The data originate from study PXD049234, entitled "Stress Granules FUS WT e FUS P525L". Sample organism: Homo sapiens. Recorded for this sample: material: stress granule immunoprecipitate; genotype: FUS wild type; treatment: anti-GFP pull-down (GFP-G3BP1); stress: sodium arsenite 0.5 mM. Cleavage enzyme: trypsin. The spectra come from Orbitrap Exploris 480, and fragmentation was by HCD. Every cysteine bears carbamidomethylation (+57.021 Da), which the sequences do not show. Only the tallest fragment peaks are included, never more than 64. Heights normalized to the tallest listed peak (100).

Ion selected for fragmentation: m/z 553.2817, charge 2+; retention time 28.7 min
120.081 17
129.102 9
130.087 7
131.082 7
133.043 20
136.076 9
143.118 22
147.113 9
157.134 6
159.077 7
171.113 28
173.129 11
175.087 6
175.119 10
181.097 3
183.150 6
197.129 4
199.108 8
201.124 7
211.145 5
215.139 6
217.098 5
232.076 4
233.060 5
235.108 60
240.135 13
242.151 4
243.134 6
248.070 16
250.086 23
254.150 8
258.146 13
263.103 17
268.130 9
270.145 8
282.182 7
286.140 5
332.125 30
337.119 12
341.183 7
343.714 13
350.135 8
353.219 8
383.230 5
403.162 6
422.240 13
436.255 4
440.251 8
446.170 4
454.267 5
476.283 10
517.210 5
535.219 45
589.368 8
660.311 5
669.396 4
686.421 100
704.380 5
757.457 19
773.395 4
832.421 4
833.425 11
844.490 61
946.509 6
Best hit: VASISLPTSCA
Conf.: 99%
Runners-up: none in contention
Molecular formula: C46H80N12O17S
Calculated mass: 1104.5485 Da
Precursor error: +0.3 ppm
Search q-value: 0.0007
From protein: Serine protease 1 (PRSS1, P00760)
Protein positions: 123-133
Species: Bos taurus
Observed mass: 1104.549 Da
Peptide ends: one end was not made by the enzyme
Marked peaks: 133.043 [imm C(cam)]; 143.118 [a2+]; 171.113 [b2+]; 232.076 [y2-H2O+]; 240.135 [b3-H2O+]; 250.086 [y2+]; 258.146 [b3+]; 268.130 [int(PTS-H2O)]; 286.140 [int(PTS)]; 337.119 [y3+]; 353.219 [b4-H2O+]; 440.251 [b5-H2O+]; 446.170 [int(PTSC)]; 517.210 [y5-H2O+]; 535.219 [y5+]